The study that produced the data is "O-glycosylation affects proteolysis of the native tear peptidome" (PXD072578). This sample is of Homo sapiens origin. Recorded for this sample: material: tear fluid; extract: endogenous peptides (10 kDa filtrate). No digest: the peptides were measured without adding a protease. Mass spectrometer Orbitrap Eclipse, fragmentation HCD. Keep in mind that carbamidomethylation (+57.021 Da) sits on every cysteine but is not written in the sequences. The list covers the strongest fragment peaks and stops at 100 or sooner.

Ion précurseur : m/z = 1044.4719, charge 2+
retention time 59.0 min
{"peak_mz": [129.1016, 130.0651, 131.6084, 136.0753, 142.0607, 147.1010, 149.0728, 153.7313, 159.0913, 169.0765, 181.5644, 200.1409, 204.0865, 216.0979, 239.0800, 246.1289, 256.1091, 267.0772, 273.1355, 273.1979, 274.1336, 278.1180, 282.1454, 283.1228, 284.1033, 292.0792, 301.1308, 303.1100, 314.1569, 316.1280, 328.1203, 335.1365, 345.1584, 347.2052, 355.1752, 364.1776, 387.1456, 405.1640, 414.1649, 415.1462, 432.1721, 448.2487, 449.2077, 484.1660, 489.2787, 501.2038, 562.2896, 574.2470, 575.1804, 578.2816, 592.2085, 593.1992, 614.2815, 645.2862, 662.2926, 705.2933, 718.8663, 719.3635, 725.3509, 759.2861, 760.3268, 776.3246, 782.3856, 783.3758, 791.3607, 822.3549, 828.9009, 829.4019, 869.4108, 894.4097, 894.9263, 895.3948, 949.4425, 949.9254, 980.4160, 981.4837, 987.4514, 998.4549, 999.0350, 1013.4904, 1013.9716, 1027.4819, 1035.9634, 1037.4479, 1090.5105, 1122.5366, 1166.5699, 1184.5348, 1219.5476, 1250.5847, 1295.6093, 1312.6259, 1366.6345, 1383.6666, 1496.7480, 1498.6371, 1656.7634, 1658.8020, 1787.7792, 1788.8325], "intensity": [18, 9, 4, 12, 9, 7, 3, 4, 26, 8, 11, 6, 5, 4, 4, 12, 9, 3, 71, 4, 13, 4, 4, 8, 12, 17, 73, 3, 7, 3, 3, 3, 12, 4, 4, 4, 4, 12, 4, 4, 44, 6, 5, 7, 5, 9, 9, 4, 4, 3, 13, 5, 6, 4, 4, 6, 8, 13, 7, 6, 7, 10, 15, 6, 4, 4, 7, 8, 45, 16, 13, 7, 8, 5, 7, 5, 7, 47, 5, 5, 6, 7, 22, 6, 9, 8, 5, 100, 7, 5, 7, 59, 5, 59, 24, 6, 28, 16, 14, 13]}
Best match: NWMCLAKWESGYNTRAT [secure, 99%]
Modified residues: only the fixed ones | Molecular formula: C91H134N26O27S2 | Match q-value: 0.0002 | Protein match: Lysozyme C (LYZ, P61626) | Protein's organism: Homo sapiens | Measured neutral mass: 2086.929 Da | Order not fixed by the main ion series: A16-T17
Fragment assignments: 1184.5348 (y10+) | 301.1308 (b2+) | 273.1355 (a2+) | 1312.6259 (y11+) | 1383.6666 (y12+) | 998.4549 (y9+) | 869.4108 (y8+) | 432.1721 (b3+) | 1656.7634 (y14+) | 159.0913 (Imm-W) | 1496.7480 (y13+) | 1035.9634 (precursor-NH3++) | 292.0792 (int(MC)) | 894.4097 (y15++) | 782.3856 (y7+) | 592.2085 (b4+) | 284.1033 (b2-NH3+) | 345.1584 (int(CLA)) | 136.0753 (Imm-Y) | 405.1640 (int(MCL)) | 776.3246 (b6+) | 1090.5105 (b8+) | 562.2896 (y5+) | 829.4019 (y14++ isotope) | 283.1228 (b2-H2O+) | 949.4425 (b15++) | 828.9009 (y14++) | 1219.5476 (b9+) | 725.3509 (y6+) | 987.4514 (y16++) | 1295.6093 (y11-NH3+) | 759.2861 (b6-NH3+) | 448.2487 (y4+) | 705.2933 (b5+) | 200.1409 (int(AK)) | 1366.6345 (y12-NH3+) | 216.0979 (int(NT)) | 415.1462 (b3-NH3+) | 575.1804 (b4-NH3+) | 414.1649 (b3-H2O+) | 347.2052 (y3+) | 645.2862 (b10-NH3++) | 316.1280 (int(WE)) | 335.1365 (int(GYN))